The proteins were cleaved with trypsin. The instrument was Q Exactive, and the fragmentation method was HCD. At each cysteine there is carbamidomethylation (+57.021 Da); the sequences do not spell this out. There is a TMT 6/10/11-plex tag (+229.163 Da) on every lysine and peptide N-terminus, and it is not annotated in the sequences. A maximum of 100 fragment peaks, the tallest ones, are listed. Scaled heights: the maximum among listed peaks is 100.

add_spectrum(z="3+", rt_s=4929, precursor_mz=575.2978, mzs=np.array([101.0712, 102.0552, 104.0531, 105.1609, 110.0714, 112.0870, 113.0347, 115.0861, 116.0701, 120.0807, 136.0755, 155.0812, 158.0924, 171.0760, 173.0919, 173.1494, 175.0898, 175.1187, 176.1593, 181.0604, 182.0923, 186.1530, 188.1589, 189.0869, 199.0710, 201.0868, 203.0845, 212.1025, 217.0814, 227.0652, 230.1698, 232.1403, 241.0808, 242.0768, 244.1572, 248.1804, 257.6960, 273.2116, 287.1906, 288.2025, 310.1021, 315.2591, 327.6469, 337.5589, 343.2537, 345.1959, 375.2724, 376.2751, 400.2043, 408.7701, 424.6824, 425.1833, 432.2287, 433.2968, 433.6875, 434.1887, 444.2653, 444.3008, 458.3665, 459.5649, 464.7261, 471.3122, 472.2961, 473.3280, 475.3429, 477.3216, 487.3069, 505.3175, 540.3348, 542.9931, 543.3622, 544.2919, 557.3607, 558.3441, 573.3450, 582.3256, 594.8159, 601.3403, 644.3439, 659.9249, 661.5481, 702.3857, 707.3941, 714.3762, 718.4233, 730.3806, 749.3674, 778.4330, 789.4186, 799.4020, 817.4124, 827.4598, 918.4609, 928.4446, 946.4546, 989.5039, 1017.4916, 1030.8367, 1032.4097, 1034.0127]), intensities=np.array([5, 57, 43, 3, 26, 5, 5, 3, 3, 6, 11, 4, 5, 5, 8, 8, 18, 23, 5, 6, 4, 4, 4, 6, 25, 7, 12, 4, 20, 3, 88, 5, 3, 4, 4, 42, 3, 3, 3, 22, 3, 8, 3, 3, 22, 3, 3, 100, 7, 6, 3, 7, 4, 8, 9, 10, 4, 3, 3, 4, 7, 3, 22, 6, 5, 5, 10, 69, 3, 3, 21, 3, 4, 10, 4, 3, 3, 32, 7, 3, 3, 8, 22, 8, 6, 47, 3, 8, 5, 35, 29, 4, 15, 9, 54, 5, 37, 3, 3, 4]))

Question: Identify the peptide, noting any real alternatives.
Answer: IEEESEAMAEK
Estimated probability: 99%

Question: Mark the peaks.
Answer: y1 at 376.2751, y2 at 505.3175, y4 at 707.3941, y5 at 778.4330, b1 at 343.2537, b2 at 472.2961, b3 at 601.3403, b4 at 730.3806, b5 at 817.4124, b6 at 946.4546, b7 at 1017.4916, y2-H2O at 487.3069, y2-H2O^2+ at 244.1572, y3-H2O at 558.3441, y4-H2O^2+ at 345.1959, b5-H2O at 799.4020, b6-H2O at 928.4446, a1 at 315.2591, a2 at 444.3008, a3 at 573.3450, a4 at 702.3857, a5 at 789.4186, a6 at 918.4609, a7 at 989.5039, internal EA-CO at 173.0919, internal AM-CO at 175.0898, internal ES-CO at 189.0869, internal ES-H2O at 199.0710, internal EA at 201.0868, internal AM at 203.0845, internal ES at 217.0814, imm E at 102.0552, imm M at 104.0531, whole tag at 230.1698

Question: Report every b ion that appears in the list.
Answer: b1, b2, b3, b4, b5, b6 and b7.

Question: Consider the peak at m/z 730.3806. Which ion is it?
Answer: Peak at m/z 730.3806, assigned b4: the first 4 residues (IEEE), charge 1+.